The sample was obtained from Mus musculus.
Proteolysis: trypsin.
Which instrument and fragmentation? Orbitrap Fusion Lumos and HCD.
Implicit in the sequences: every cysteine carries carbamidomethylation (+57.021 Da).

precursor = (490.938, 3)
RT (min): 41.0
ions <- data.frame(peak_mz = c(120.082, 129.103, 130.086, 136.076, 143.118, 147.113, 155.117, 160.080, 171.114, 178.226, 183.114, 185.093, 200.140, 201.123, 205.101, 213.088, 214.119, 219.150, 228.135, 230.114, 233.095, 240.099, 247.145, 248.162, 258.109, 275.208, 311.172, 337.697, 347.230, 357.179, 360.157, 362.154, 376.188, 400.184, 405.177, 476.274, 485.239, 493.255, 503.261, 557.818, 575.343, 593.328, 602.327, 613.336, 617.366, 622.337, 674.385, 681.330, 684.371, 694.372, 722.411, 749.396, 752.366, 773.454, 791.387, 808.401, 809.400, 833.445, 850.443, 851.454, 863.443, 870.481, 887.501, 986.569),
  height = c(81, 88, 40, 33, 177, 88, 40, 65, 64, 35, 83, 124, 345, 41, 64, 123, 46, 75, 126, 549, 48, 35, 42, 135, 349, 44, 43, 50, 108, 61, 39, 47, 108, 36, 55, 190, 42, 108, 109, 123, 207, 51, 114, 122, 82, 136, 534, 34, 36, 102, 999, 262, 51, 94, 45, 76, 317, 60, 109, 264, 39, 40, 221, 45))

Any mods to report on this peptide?
None.

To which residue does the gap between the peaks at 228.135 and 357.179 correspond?
Peak-to-peak difference 129.044; matches glutamate (E), residue mass 129.043.

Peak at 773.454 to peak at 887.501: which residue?
They sit 114.047 apart, and that matches asparagine (N) (residue mass 114.043).

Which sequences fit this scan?
NLEGAVNVGGADVKK
ID confidence: 99%

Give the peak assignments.
129.103 y1-H2O | 130.086 y1-NH3 | 147.113 y1 | 200.140 a2 | 214.119 internal VGG | 228.135 b2 | 240.099 internal EGA-H2O | 258.109 internal EGA | 275.208 y2 | 337.697 y7++ | 357.179 b3 | 485.239 b5 | 557.818 y12++ | 613.336 y13-H2O++ | 617.366 y6 | 622.337 y13++ | 674.385 y7 | 681.330 b7-NH3 | 773.454 y8 | 870.481 y9-NH3 | 887.501 y9 | 986.569 y10
Another precursor seems to contribute: MTFVEAQR/2 at m/z 491.25, with 233.095 b2 | 503.261 y4 | 602.327 y5 | 749.396 y6 | 850.443 y7